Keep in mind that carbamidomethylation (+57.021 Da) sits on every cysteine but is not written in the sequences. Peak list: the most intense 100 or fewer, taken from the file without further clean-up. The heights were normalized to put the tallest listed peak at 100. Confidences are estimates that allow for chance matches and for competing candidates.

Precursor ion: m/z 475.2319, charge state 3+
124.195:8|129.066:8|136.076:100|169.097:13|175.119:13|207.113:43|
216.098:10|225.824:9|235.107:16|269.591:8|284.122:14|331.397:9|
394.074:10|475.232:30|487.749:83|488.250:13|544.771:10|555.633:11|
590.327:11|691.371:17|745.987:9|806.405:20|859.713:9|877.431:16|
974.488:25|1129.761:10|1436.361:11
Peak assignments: 136.076 (imm Y) | 169.097 (int PA) | 175.119 (y1) | 207.113 (a2) | 216.098 (int TN) | 235.107 (b2) | 284.122 (int PAN(+0.98)) | 475.232 (parent^3) | 487.749 (y9^2) | 488.250 (y9^2 13C) | 544.771 (y10^2) | 590.327 (y5) | 691.371 (y6) | 806.405 (y7) | 877.431 (y8) | 974.488 (y9)
Top candidate: YATNPAN(+0.98)TSKAER (almost certain, 99%)
PTMs: deamidation on N7
Precursor mass error: -0.0 ppm
Observed mass: 1422.674 Da

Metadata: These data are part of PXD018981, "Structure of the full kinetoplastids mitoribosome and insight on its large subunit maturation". The study covers Leishmania tarentolae and Trypanosoma cruzi cruzi. Protein digestion was performed with trypsin. The instrument used was Q Exactive.